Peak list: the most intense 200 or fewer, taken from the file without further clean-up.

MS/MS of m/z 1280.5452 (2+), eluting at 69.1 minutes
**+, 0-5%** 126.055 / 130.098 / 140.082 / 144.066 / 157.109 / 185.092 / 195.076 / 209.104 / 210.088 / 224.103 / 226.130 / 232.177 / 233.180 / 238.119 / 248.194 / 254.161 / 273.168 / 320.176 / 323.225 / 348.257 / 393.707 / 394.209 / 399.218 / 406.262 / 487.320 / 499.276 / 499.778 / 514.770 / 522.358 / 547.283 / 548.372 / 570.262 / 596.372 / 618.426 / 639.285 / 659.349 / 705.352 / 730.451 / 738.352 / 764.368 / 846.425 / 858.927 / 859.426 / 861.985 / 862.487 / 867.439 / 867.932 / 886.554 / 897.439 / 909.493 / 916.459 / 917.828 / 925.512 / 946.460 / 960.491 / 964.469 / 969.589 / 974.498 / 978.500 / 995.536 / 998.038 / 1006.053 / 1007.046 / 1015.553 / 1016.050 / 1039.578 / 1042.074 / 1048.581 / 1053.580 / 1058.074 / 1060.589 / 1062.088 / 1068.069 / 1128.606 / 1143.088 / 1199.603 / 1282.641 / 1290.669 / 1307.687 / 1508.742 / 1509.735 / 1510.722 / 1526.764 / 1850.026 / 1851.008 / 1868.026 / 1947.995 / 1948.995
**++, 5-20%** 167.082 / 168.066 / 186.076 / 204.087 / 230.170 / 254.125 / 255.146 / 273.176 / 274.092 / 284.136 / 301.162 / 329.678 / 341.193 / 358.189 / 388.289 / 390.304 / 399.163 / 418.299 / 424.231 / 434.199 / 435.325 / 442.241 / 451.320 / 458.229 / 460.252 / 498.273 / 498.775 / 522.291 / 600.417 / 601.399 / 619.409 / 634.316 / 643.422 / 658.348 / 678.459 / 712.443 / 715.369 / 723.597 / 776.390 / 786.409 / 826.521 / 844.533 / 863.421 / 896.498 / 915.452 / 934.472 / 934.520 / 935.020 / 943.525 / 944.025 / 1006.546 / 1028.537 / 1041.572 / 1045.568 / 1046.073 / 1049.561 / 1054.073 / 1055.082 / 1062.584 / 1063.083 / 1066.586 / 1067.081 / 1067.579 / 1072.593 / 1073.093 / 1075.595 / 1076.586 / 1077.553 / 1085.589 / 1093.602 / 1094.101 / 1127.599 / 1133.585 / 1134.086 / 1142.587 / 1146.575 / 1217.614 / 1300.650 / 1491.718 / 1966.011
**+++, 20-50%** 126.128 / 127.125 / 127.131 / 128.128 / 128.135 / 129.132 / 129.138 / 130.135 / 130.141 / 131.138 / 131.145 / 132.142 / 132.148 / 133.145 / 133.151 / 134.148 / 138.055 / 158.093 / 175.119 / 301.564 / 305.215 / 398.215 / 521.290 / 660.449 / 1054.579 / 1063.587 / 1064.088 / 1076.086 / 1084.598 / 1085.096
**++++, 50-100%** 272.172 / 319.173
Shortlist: {"[+304.2071]-LS[+79.9663]RS[+79.9663]RT[+79.9663]AS[+79.9663]LTSAASIDGSR": 0.50, "[+304.2071]-LS[+79.9663]RS[+79.9663]RT[+79.9663]ASLT[+79.9663]SAASIDGSR": 0.30}
Measured neutral mass: 2559.076 Da
Explained peaks for the first candidate: y1 (175.119), y3 (319.173), y4 (434.199), y5 (547.283), y6 (634.316), y7 (705.352), y8 (776.390), y9 (863.421), y10 (964.469), y11 (1077.553), b1 (418.299), y1-H2O (157.109), y1-NH3 (158.093), y3-H2O (301.162), y10-H2O (946.460), y12-H3PO4 (1146.575), y13-H3PO4 (1217.614), b2-H3PO4 (487.320), b3-H3PO4 (643.422), a1 (390.304), intact tag (305.215), reporter ion (126.128), reporter ion (127.125), reporter ion (127.131), reporter ion (128.128), reporter ion (128.135), reporter ion (129.132), reporter ion (129.138), reporter ion (130.135), reporter ion (130.141), reporter ion (131.138), reporter ion (131.145), reporter ion (132.142), reporter ion (132.148), reporter ion (133.145), reporter ion (133.151), reporter ion (134.148), y3 13C (320.176)

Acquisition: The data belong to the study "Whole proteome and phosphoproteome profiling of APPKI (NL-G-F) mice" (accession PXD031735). The sample under study is from Mus musculus. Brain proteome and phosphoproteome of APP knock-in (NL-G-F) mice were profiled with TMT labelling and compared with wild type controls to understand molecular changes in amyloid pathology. Brains lysed, digested, labeled with 16 TMT tags and pooled; basic pH RP fractionation, 95% phosphopeptide enrichment and 5% whole proteome; nano-LC 2.5 h (proteome) or 4 h (phospho) gradient on Q Exactive HF. Conditions of this sample: material: brain. The sample was digested using trypsin. The instrument in this experiment was Q Exactive HF; ions were fragmented by HCD.